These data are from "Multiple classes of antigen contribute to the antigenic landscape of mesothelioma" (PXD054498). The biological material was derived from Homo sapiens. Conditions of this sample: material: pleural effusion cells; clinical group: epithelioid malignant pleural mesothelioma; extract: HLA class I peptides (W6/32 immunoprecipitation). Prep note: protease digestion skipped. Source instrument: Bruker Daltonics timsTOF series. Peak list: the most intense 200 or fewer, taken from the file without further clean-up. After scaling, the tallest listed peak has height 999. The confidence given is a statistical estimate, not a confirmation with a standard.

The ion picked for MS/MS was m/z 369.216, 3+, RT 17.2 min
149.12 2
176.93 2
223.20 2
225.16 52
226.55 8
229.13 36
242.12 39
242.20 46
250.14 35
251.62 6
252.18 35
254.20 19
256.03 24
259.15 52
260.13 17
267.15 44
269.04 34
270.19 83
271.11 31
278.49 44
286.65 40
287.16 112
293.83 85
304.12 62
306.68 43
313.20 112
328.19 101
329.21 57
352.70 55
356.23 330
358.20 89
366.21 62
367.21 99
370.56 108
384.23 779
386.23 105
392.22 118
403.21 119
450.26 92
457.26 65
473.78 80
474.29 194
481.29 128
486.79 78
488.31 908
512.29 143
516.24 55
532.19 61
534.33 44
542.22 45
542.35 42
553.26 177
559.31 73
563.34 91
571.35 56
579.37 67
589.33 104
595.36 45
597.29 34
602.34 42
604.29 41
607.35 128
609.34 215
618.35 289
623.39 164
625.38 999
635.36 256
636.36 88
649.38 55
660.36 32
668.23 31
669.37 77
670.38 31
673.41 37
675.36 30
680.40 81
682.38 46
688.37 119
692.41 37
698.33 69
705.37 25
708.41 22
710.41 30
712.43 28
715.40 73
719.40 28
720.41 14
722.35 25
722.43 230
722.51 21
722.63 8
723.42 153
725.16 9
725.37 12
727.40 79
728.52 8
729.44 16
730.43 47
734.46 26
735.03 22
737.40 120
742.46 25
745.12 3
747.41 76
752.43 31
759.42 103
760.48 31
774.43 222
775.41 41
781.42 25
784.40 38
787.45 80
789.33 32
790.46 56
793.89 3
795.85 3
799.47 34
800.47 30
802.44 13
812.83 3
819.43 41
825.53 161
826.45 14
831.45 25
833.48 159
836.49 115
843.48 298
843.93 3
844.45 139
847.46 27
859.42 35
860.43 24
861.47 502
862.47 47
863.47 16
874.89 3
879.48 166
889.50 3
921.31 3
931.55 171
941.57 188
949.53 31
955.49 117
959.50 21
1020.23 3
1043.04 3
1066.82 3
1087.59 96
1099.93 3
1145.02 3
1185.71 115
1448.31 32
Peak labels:
242.20 → a2
252.18 → b2-18
270.19 → b2
313.20 → y5^2
352.70 → y6-18^2
356.23 → a3
367.21 → b3-17
384.23 → b3
481.29 → b4
488.31 → y4
607.35 → y5-18
618.35 → b5
625.38 → y5
722.43 → y6
723.42 → y6 iso1
774.43 → b6
819.43 → y7-17
833.48 → a7
836.49 → y7
843.48 → b7-18
844.45 → b7-17
861.47 → b7
862.47 → b7 iso1
863.47 → b7 iso2
931.55 → y8-18
949.53 → y8
Match: RLNPHRSLL
Posterior probability: 0.90
PTMs: none
Molecular formula: C48H84N18O12
Calculated monoisotopic mass: 1104.6516 Da
Explained intensity: 47%
Bond coverage: 7 of 8
Measured neutral mass: 1104.626 Da
Order not shown by the fragments: none